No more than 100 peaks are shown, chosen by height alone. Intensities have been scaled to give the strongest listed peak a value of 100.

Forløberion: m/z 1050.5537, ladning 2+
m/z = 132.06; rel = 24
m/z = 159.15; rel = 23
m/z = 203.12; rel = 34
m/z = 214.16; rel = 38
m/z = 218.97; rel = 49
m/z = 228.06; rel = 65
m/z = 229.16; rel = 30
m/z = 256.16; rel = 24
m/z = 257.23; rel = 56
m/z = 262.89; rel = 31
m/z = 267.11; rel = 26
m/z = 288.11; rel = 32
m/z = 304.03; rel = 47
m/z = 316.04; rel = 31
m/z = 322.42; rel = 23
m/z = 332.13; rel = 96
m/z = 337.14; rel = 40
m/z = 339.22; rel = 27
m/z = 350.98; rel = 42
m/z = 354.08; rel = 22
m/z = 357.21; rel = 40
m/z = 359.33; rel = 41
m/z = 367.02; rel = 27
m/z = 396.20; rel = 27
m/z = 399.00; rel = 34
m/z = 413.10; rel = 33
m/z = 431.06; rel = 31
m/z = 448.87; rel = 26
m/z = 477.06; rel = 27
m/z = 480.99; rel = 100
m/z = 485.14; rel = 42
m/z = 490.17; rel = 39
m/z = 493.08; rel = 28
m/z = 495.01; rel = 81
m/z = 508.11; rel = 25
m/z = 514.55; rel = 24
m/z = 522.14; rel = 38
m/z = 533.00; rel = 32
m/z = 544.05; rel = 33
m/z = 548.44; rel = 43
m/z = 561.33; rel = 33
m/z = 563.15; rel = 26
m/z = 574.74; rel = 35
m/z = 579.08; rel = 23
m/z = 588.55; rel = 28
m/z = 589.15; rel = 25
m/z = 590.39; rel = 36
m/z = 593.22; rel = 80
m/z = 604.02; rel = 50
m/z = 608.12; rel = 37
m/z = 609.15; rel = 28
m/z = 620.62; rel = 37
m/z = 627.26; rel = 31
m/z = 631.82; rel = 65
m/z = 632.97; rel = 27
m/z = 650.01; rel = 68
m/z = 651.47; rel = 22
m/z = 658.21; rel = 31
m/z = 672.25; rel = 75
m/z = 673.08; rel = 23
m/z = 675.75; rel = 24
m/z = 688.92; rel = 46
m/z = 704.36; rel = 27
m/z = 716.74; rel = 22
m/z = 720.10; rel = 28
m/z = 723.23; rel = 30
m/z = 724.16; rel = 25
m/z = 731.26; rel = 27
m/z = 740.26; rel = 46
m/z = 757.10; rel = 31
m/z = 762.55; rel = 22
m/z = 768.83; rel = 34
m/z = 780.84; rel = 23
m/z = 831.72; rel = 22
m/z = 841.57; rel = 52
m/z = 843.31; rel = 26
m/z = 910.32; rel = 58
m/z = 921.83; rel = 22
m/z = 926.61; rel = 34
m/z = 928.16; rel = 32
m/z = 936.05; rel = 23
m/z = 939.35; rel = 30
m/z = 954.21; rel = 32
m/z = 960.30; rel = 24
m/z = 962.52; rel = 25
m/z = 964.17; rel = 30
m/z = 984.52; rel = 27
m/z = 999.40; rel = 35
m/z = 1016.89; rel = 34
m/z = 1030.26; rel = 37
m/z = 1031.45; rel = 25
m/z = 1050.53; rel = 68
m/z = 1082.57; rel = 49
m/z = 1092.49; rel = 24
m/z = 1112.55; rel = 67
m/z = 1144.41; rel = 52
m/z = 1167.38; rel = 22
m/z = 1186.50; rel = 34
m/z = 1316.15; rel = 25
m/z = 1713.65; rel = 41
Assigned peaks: 332.13 = b3, 593.22 = y5, 672.25 = b6, 910.32 = y8, 218.97 = b2, 304.03 = a3, 1186.50 = y10, 413.10 = b4-H2O, 658.21 = y11²⁺, 431.06 = b4, 704.36 = y6-H2O, 673.08 = b6 M+1, 762.55 = y13-H2O²⁺
Top candidate: M(+15.99)ALVQLLEYLTSELMTTK
Match confidence: 90%
PTMs: oxidation on M1
Precursor error: +1.6 ppm
Explained intensity: 17%
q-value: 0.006
Stretches of unproven order: M1-A2, Q5-L6, Y9-L10, T11-E13, L14-K18

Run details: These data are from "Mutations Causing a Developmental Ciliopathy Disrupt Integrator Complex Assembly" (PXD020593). Species listed for the study: Drosophila melanogaster and Homo sapiens. Conditions of this sample: strain: S2. Digestion of the proteins employed trypsin. Instrument of acquisition: Orbitrap Fusion. MS2 resolution: low (0.5 m/z tolerance).